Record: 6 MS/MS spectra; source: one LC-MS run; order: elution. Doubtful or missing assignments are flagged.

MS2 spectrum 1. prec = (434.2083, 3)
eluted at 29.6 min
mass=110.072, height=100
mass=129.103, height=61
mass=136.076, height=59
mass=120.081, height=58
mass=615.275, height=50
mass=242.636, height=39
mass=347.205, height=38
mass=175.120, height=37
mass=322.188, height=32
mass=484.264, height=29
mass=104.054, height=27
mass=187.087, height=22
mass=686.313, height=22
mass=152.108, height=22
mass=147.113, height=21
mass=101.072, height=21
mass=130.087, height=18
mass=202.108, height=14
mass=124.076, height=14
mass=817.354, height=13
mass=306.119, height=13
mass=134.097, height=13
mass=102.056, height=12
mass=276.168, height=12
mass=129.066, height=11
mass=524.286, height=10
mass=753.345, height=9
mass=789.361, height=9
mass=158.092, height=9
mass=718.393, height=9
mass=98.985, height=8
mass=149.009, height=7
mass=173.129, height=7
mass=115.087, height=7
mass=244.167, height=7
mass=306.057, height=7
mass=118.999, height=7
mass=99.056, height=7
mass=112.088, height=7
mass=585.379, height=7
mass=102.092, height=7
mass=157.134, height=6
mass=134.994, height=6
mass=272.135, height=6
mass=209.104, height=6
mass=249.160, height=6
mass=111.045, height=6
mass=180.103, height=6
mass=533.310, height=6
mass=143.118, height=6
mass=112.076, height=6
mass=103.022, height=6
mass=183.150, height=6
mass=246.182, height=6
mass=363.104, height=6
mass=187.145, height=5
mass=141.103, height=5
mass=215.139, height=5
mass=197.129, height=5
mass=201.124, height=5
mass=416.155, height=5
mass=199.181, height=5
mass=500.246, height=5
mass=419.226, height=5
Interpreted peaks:
mz,ion
102.056,E immonium
104.054,M immonium
110.072,H immonium
112.088,R-NH3 immonium
158.092,y1-NH3+
175.120,y1+
242.636,y4++
272.135,b2+
276.168,y2+
347.205,y3+
484.264,y4+
500.246,b4+
615.275,b5+
686.313,b6+
789.361,a7+
817.354,b7+
Putative peptide: S[+27.9949]RVEDAMHATR
Reliability: 60%
Close rivals: [+27.9949]-SRVEDAMHATR - 25%; another sequence or form - 15%
The fragments leave the site open.

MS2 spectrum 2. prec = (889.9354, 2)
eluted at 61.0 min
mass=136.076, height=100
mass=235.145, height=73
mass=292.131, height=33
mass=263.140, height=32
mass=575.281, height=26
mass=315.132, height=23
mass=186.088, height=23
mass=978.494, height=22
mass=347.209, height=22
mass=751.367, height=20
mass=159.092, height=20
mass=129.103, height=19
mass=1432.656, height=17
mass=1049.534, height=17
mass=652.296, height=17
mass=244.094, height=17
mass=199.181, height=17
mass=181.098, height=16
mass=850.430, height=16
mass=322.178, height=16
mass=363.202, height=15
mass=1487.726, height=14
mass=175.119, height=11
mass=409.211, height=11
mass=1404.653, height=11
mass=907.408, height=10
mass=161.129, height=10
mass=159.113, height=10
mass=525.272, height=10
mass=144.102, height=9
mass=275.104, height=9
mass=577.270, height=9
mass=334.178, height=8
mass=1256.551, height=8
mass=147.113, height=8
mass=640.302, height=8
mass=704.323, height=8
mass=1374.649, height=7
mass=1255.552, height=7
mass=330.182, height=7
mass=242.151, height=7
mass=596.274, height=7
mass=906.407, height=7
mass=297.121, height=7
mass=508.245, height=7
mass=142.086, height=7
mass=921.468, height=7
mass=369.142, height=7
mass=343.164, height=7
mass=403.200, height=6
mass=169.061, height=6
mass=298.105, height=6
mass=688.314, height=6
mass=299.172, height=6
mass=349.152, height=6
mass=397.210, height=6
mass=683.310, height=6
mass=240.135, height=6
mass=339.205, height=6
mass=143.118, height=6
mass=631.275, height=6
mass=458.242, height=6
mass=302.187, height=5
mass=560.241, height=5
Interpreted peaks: no ion series assigned
Putative peptide: unknown

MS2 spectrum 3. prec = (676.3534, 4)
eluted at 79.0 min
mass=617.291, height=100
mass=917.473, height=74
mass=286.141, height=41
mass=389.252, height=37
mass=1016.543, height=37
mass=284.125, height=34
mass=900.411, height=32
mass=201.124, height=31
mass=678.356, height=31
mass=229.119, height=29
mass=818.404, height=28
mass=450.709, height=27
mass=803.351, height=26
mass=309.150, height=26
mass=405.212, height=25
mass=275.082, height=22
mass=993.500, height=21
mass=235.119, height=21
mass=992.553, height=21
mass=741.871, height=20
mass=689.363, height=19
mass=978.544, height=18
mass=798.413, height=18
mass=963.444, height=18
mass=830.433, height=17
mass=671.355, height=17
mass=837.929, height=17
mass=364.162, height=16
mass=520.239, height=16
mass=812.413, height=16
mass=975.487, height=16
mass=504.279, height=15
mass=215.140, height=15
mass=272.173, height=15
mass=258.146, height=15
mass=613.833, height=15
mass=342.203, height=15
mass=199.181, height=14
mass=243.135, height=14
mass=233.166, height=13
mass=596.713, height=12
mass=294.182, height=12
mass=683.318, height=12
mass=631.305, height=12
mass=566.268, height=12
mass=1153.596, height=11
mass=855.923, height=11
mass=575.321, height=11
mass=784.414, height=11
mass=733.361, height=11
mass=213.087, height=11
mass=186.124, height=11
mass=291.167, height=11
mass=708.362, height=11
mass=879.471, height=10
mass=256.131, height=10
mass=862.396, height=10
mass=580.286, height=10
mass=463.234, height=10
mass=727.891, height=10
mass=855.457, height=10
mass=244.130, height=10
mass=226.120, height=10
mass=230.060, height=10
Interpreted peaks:
mz,ion
186.124,y3-H2O++
244.130,y4-NH3++
258.146,a3+
286.141,b3+
389.252,y3+
504.279,y4+
575.321,y5+
671.355,y6-H2O+
689.363,y6+
741.871,y13++
798.413,y14++
812.413,b8-H2O+
818.404,y7+
830.433,b8+
917.473,y8+
975.487,b9-H2O+
993.500,b9+
1016.543,y9+
1153.596,y10+
Putative peptide: DGLLSDKTYILTNNHVVENADTIR picked at isotope +1
Reliability: 99%
Residues the ladder does not order: D1-L3, L4-T8, T12-N14, T22-R24

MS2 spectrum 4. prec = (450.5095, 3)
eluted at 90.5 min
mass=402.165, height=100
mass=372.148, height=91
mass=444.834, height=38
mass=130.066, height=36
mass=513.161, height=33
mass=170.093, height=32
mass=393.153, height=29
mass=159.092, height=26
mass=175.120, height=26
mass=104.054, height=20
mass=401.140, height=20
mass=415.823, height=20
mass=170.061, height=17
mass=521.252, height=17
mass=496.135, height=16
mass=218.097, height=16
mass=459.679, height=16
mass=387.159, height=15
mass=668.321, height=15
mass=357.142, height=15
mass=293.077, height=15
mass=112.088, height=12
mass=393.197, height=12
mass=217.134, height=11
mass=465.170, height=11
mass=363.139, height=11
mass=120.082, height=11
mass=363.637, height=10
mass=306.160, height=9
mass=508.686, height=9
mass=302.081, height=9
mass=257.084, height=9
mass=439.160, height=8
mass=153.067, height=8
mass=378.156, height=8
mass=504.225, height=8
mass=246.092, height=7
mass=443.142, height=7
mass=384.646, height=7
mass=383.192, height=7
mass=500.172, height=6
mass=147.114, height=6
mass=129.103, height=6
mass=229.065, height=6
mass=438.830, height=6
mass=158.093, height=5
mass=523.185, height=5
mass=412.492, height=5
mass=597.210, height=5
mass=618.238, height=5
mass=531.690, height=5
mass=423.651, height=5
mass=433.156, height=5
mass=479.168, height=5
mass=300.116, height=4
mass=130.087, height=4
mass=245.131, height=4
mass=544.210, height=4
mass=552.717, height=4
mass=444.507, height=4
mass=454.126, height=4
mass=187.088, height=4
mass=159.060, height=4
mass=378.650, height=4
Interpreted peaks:
mz,ion
104.054,M immonium
112.088,R-NH3 immonium
120.082,F immonium
158.093,y1-NH3+
159.092,W immonium
175.120,y1+
218.097,a2+
229.065,b2-NH3+
246.092,b2+
306.160,y2+
383.192,y6++
393.197,y3+
412.492,y9+++
444.507,precursor-H2O+++
444.834,precursor-NH3+++
459.679,y7++
504.225,y4-NH3+
521.252,y4+
544.210,y8-NH3++
552.717,y8++
618.238,y9++
668.321,y5+
Putative peptide: NMWDPFQSMR with a calcium ion in place of two protons (+37.947 Da) (unlocalised)
Reliability: 90%

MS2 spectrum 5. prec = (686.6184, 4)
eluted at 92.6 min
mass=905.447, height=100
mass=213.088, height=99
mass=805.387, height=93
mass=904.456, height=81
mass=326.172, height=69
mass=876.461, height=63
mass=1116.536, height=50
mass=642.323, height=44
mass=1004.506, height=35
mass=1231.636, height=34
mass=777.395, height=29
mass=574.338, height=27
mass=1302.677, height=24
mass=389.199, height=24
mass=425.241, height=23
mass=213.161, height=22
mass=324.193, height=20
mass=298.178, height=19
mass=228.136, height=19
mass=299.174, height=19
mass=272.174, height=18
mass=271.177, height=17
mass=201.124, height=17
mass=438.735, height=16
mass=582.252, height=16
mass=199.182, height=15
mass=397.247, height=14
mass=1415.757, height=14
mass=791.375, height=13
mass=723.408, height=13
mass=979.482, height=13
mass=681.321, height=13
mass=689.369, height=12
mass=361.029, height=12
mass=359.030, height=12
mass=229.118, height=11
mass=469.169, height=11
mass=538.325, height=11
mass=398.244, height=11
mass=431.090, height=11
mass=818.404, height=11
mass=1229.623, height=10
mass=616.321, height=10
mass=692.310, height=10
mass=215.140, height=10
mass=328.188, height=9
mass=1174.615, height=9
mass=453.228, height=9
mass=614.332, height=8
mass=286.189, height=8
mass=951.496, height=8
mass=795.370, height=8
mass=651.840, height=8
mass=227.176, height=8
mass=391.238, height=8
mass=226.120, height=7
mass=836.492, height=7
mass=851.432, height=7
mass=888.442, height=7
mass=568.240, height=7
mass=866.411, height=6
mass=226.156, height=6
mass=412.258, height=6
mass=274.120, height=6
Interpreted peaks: no ion series assigned
Putative peptide: unknown

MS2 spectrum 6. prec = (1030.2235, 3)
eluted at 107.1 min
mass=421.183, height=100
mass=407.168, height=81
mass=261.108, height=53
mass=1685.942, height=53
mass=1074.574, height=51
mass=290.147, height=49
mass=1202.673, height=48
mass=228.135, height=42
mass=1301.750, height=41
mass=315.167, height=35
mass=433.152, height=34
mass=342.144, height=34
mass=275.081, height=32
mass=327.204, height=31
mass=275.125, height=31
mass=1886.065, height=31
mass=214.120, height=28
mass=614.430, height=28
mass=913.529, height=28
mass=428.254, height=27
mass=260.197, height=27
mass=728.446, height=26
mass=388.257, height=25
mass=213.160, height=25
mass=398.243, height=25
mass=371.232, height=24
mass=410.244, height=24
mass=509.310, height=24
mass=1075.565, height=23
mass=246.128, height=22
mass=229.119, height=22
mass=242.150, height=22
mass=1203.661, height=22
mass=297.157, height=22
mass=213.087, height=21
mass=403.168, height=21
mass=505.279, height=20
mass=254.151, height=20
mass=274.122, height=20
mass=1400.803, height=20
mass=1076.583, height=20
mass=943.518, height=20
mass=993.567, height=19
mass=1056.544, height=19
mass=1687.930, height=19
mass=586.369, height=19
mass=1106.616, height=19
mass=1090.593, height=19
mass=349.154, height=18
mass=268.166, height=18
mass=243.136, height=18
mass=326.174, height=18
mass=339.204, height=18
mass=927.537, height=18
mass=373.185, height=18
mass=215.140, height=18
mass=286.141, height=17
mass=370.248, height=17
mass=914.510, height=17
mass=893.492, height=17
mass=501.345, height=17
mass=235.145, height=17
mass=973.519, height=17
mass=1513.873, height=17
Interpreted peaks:
mz,ion
260.197,y2+
286.141,internal-GDL
297.157,internal-TVN-H2O
315.167,internal-TVN
327.204,internal-VNI
370.248,y3-H2O+
371.232,y3-NH3+
388.257,y3+
403.168,internal-C[+57.0215]LE
428.254,internal-TVNI
433.152,b4+
501.345,y4+
614.430,y5+
943.518,y17++
973.519,y8+
1056.544,y9-H2O+
1074.574,y9+
1106.616,y20++
1202.673,y10+
1301.750,y11+
1400.803,y12+
1513.873,y13+
1685.942,y15+
1886.065,y17+
Putative peptide: ASNC[+57.0215]LETVNIVTVGDLVVKTEDDLLQIK picked at isotope +2
Reliability: 98%
Residues the ladder does not order: A1-C4, L5-V8, N9-V11, T12-V13, G14-D15, E21-D23, I27-K28

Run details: Species listed for the study: Candidatus Kuenenia stuttgartensis and Candidatus Brocadia sapporoensis. The study characterises the surface-layer protein glycosylation of anammox bacteria, mainly Ca. Kuenenia stuttgartiensis, using a new untargeted glycoproteomics approach that bins glycan masses from high-resolution shotgun proteomics data. Enrichment culture biomass and a gel-isolated putative surface-layer protein of Ca. Brocadia sapporoensis were analysed. Sample conditions: material: enrichment culture biomass. The enzyme used for digestion was trypsin. Instrument used: Q Exactive. Fragmentation used: HCD.